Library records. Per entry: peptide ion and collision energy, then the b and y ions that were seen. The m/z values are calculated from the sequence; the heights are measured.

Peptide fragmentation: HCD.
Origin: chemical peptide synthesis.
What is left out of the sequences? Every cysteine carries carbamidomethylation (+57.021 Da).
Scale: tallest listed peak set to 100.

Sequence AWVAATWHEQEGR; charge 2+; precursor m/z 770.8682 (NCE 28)
[175.119,10] "y1"
[232.140,19] "y2"
[258.124,100] "b2"
[357.192,39] "b3"
[378.175,3] "y6(2+)"
[428.229,21] "b4"
[489.242,12] "y4"
[499.266,13] "b5"
[521.739,11] "y8(2+)"
[557.257,19] "y9(2+)"
[592.776,52] "y10(2+)"
[600.314,8] "b6"
[618.284,22] "y5"
[642.310,60] "y11(2+)"
[735.350,18] "y12(2+)"
[755.343,44] "y6"
[923.452,5] "b8"
[941.422,42] "y7"
[1042.470,61] "y8"
[1052.495,4] "b9"
[1113.507,44] "y9"
[1184.544,61] "y10"
[1283.613,33] "y11"
[1309.596,4] "b11"

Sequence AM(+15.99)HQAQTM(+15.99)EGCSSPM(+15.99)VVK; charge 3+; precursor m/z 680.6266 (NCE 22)
[147.113,31] "y1"
[219.080,3] "b2"
[246.181,22] "y2"
[295.173,2] "y5(2+)"
[342.150,4] "b6(2+)"
[345.250,9] "y3"
[356.139,6] "b3"
[382.205,2] "y7(2+)"
[392.674,12] "b7(2+)"
[462.220,22] "y8(2+)"
[466.192,34] "b8(2+)"
[484.197,11] "b4"
[490.731,9] "y9(2+)"
[492.285,2] "y4"
[530.713,76] "b9(2+)"
[555.234,34] "b5"
[559.224,61] "b10(2+)"
[589.338,59] "y5"
[628.770,36] "y11(2+)"
[639.239,55] "b11(2+)"
[676.370,54] "y6"
[679.293,60] "y12(2+)"
[682.755,20] "b12(2+)"
[683.293,66] "b6"
[726.271,19] "b13(2+)"
[743.323,13] "y13(2+)"
[763.402,100] "y7"
[778.841,4] "y14(2+)"
[784.341,21] "b7"
[848.315,12] "b15(2+)"
[897.849,21] "b16(2+)"
[911.400,7] "y16(2+)"
[923.432,54] "y8"
[931.376,17] "b8"
[947.384,25] "b17(2+)"
[980.454,78] "y9"
[1060.419,12] "b9"
[1109.497,43] "y10"
[1117.440,11] "b10"
[1256.532,4] "y11"
[1451.535,3] "b13"

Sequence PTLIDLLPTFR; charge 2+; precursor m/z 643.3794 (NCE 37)
[175.119,22] "y1"
[199.108,51] "b2"
[312.192,33] "b3"
[322.187,3] "y2"
[423.235,2] "y3"
[425.276,4] "b4"
[520.288,72] "y4"
[540.303,13] "b5"
[633.372,35] "y5"
[653.387,2] "b6"
[746.456,78] "y6"
[861.483,100] "y7"
[974.567,66] "y8"
[1087.651,48] "y9"
[1188.699,28] "y10"

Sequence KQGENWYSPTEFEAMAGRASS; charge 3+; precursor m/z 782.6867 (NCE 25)
[106.050,7] "y1"
[193.082,29] "y2"
[477.242,84] "y5"
[548.279,87] "y6"
[660.796,20] "b11(2+)"
[677.309,30] "y13(2+)"
[679.319,77] "y7"
[720.825,19] "y14(2+)"
[734.331,11] "b12(2+)"
[750.356,100] "y8"
[798.852,28] "b13(2+)"
[834.370,39] "b14(2+)"
[879.399,38] "y9"
[906.410,33] "b7"
[993.442,50] "b8"
[1026.467,35] "y10"
[1041.971,28] "b18(2+)"
[1077.489,25] "b19(2+)"
[1320.585,15] "b11"

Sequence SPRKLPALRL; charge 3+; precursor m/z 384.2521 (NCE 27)
[132.102,8] "y1"
[235.148,3] "b4(2+)"
[285.192,83] "y5(2+)"
[288.203,3] "y2"
[291.690,53] "b5(2+)"
[340.216,5] "b6(2+)"
[341.193,2] "b3"
[341.734,3] "y6(2+)"
[375.735,4] "b7(2+)"
[401.287,15] "y3"
[469.288,33] "b4"
[472.324,38] "y4"
[483.832,2] "y8(2+)"
[532.359,7] "y9(2+)"
[569.377,100] "y5"
[582.372,37] "b5"
[682.461,2] "y6"

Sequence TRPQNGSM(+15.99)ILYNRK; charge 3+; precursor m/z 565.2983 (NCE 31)
[147.113,22] "y1"
[258.156,15] "b2"
[290.664,8] "y4(2+)"
[299.159,3] "b5(2+)"
[303.214,3] "y2"
[327.670,4] "b6(2+)"
[347.206,16] "y5(2+)"
[371.186,8] "b7(2+)"
[403.748,8] "y6(2+)"
[417.257,19] "y3"
[444.703,30] "b8(2+)"
[477.266,13] "y7(2+)"
[483.267,11] "b4"
[501.245,20] "b9(2+)"
[580.320,100] "y4"
[597.310,6] "b5"
[606.314,3] "y10(2+)"
[639.319,6] "b11(2+)"
[654.332,16] "b6"
[693.404,86] "y5"
[718.869,11] "y12(2+)"
[741.364,30] "b7"
[806.488,41] "y6"
[888.399,49] "b8"
[953.524,8] "y7"
[1001.483,22] "b9"

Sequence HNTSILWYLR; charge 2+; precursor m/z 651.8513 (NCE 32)
[175.119,20] "y1"
[252.109,96] "b2"
[288.203,5] "y2"
[353.157,9] "b3"
[440.189,5] "b4"
[451.266,11] "y3"
[508.253,2] "b8(2+)"
[553.273,5] "b5"
[583.322,1] "y9(2+)"
[637.346,22] "y4"
[666.357,7] "b6"
[750.430,27] "y5"
[852.436,4] "b7"
[863.514,15] "y6"
[950.546,36] "y7"
[1015.500,3] "b8"
[1051.594,90] "y8"
[1128.584,1] "b9"
[1165.636,100] "y9"

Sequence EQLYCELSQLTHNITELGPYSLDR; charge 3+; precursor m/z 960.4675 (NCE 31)
[175.119,37] "y1"
[258.108,67] "b2"
[371.193,25] "b3"
[750.378,43] "y6"
[807.400,100] "y7"
[808.407,22] "y14(2+)"
[920.484,42] "y8"
[972.495,27] "y17(2+)"
[1029.037,24] "y18(2+)"
[1049.526,16] "y9"
[1150.574,50] "y10"
[1173.573,23] "y20(2+)"
[1255.105,22] "y21(2+)"
[1263.658,24] "y11"
[1377.701,42] "y12"
[1514.760,17] "y13"
[1615.807,22] "y14"

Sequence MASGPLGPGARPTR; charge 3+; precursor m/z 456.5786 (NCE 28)
[175.119,1] "y1"
[203.085,11] "b2"
[290.117,2] "b3"
[329.193,1] "y6(2+)"
[347.138,1] "b4"
[373.219,1] "y3"
[377.720,2] "y7(2+)"
[406.230,8] "y8(2+)"
[462.772,4] "y9(2+)"
[511.299,20] "y10(2+)"
[539.809,22] "y11(2+)"
[583.325,100] "y12(2+)"
[618.844,41] "y13(2+)"
[754.432,1] "y7"
[811.453,1] "y8"

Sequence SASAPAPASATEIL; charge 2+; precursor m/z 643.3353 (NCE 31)
[132.102,68] "y1"
[159.076,76] "b2"
[245.186,100] "y2"
[246.108,59] "b3"
[317.146,51] "b4"
[414.198,17] "b5"
[485.235,34] "b6"
[653.325,21] "b8"
[801.435,35] "y8"
[811.394,18] "b10"
[912.442,16] "b11"
[969.525,26] "y10"
[1041.485,49] "b12"
[1154.569,14] "b13"